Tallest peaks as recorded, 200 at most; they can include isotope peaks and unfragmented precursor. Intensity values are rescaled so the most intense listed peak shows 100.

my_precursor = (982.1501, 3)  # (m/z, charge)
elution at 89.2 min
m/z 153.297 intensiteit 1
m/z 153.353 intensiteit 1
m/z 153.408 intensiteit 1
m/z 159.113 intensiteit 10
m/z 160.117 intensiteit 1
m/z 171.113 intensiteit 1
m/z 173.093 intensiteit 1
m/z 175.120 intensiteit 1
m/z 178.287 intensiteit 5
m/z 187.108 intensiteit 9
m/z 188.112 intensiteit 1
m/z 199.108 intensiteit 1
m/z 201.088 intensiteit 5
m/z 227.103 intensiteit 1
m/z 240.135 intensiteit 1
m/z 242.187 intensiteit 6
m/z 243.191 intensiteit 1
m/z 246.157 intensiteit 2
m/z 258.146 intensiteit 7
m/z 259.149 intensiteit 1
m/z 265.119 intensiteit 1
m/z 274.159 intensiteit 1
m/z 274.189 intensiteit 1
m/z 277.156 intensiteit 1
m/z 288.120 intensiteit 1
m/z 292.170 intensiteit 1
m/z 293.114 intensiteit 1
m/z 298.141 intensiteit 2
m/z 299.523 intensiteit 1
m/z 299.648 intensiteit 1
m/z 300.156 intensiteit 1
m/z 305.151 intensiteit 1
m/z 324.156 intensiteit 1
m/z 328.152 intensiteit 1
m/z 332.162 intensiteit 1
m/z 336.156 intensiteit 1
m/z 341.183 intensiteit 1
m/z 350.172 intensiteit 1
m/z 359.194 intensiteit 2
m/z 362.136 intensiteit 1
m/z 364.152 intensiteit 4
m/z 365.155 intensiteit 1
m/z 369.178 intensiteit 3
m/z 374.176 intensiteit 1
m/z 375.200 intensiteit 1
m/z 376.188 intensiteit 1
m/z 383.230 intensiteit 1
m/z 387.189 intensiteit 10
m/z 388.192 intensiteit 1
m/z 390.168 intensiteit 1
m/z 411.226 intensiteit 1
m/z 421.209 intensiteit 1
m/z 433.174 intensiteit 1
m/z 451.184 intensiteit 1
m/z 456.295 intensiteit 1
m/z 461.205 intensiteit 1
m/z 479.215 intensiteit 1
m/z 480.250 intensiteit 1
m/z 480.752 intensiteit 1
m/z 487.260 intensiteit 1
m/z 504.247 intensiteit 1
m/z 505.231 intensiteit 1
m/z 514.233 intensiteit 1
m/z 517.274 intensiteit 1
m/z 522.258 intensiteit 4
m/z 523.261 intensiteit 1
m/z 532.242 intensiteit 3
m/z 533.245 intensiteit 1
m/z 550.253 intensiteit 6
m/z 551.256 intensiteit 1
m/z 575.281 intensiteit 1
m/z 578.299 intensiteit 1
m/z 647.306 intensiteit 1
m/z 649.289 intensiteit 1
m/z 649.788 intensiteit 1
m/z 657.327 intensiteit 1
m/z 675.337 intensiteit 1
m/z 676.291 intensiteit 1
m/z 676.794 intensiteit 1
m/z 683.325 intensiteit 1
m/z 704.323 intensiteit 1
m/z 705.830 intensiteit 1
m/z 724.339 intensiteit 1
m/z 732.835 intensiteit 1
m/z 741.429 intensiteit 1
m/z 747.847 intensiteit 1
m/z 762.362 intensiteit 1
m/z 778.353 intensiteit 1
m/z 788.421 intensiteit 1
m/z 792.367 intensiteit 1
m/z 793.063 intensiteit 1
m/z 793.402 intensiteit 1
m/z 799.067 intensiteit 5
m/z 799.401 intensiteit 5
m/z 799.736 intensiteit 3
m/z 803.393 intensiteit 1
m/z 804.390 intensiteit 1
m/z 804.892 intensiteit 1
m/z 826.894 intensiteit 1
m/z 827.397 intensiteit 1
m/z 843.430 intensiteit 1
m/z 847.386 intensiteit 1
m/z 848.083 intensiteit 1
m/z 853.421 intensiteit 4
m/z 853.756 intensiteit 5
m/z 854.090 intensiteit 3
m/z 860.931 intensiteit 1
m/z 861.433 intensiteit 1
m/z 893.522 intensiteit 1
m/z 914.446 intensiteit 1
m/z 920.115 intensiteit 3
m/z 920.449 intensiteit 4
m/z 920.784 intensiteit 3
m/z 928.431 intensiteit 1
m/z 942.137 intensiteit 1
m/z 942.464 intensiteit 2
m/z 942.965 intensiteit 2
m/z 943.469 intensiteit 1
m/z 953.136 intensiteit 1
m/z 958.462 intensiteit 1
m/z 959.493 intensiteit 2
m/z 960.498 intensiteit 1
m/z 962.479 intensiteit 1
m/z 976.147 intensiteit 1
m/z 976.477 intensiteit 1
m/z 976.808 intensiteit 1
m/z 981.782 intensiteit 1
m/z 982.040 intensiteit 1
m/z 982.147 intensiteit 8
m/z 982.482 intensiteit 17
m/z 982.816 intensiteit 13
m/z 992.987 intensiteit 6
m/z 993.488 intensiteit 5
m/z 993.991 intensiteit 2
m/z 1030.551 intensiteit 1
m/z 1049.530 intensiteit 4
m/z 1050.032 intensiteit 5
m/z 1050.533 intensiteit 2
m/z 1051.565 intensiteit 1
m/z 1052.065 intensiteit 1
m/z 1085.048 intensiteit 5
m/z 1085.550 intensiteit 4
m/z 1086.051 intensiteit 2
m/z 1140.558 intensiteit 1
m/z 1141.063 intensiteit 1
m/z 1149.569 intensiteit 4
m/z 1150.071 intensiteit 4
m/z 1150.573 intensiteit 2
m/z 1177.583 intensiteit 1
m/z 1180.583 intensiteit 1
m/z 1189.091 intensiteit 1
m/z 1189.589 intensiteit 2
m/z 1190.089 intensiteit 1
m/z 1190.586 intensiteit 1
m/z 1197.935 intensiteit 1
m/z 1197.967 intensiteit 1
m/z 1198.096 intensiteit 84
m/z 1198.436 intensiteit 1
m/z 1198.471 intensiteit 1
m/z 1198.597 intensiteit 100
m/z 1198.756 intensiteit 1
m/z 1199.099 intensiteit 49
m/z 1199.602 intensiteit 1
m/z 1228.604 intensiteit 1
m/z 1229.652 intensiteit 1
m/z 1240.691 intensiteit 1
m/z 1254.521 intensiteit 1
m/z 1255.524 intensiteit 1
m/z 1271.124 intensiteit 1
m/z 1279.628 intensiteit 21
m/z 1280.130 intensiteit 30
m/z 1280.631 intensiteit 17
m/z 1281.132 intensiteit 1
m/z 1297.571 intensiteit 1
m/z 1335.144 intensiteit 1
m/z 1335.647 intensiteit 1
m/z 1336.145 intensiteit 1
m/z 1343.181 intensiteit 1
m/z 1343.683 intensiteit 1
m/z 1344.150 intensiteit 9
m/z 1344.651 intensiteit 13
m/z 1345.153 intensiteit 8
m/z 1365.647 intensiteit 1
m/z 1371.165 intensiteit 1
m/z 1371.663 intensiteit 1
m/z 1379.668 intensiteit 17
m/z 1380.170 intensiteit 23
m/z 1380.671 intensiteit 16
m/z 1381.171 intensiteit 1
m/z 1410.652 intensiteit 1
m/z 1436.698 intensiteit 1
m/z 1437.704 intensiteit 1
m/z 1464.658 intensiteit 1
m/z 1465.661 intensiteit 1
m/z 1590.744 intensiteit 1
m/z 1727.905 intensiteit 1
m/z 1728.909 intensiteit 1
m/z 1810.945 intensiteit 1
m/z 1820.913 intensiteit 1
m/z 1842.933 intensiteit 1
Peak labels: y1 (175.120), y2 (246.157), y3 (375.200), y4 (504.247), y5 (575.281), y6 (704.323), y7 (803.393), y8 (959.493), y8(2+) (480.250), y11 (1365.647), y11(2+) (683.325), y12(2+) (747.847), y13(2+) (804.390), y14(2+) (860.931), y15(2+) (942.464), y16(2+) (992.987), y17(2+) (1049.530), y18(2+) (1085.048), y19(2+) (1149.569), y20(2+) (1198.096), y21(2+) (1279.628), y22(2+) (1344.150), y23(2+) (1379.668), y23(3+) (920.115), y24(3+) (953.136), b2 (187.108), b3 (258.146), b4 (387.189), b5 (550.253), b6 (647.306), b8 (847.386), y13-NH3 (1590.744), y19-H2O(2+) (1140.558), y19-NH3(2+) (1141.063), y20-H2O(2+) (1189.091), y20-NH3(2+) (1189.589), y21-NH3(2+) (1271.124), y22-H2O(2+) (1335.144), y23-NH3(2+) (1371.165), b3-H2O (240.135), b4-H2O (369.178), b5-H2O (532.242), a2 (159.113), a4 (359.194), a5 (522.258), prec-H2O(3+) (976.147), prec(3+) (982.147), int. VA (171.113), int. AE-CO (173.093), int. PE-CO (199.108), int. AE (201.088), int. PE (227.103), int. TY (265.119), int. YL (277.156), int. EY (293.114), int. PEA (298.141), int. VAE (300.156), int. AEY (364.152), int. EYP (390.168), int. PEAI (411.226), int. AEYP (461.205), int. PEAITY (675.337), a2 iso1 (160.117), b2 iso1 (188.112), b3 iso1 (259.149), int. AEY iso1 (365.155), b4 iso1 (388.192), y8(2+) iso1 (480.752), a5 iso1 (523.261), b5-H2O iso1 (533.245), b5 iso1 (551.256), y13(2+) iso1 (804.892), y14(2+) iso1 (861.433), y23(3+) iso1 (920.449), y23(3+) iso2 (920.784), y15(2+) iso1 (942.965), y15(2+) iso2 (943.469), y8 iso1 (960.498), prec-H2O(3+) iso1 (976.477), prec-H2O(3+) iso2 (976.808), prec(3+) iso1 (982.482), prec(3+) iso2 (982.816), y16(2+) iso1 (993.488), y16(2+) iso2 (993.991), y17(2+) iso1 (1050.032), y17(2+) iso2 (1050.533), y18(2+) iso1 (1085.550), y18(2+) iso2 (1086.051), y19(2+) iso1 (1150.071), y19(2+) iso2 (1150.573), y20-NH3(2+) iso1 (1190.089), y20-NH3(2+) iso2 (1190.586), y20(2+) iso1 (1198.597), y20(2+) iso2 (1199.099), y20(2+) iso3 (1199.602), y21(2+) iso1 (1280.130), y21(2+) iso2 (1280.631), y21(2+) iso3 (1281.132), y22-H2O(2+) iso1 (1335.647), y22-H2O(2+) iso2 (1336.145), y22(2+) iso1 (1344.651), y22(2+) iso2 (1345.153), y23-NH3(2+) iso1 (1371.663), y23(2+) iso1 (1380.170), y23(2+) iso2 (1380.671), y23(2+) iso3 (1381.171)
Best hit: SVAEYPEAITYLLEQYDRVEAEEAR (near certain, 99%)
Modified residues: none
Calculated mass: 2943.4138 Da
Matched intensity: 88%
Bonds covered: 22 of 24
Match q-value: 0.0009
Protein match: RNA polymerase sigma factor RpoD (rpoD, P00579)
Residues: 133-157
Protein's organism: Escherichia coli
Peptide ends: one end was not made by the enzyme
Order not shown by the fragments: Q15-D17

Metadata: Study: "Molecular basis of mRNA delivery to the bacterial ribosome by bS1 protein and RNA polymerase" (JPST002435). Sample from Escherichia coli. Recorded for this sample: fraction: peptide SEC fraction 7. Digest: trypsin. Fragmentation: HCD; instrument: Orbitrap Fusion Lumos.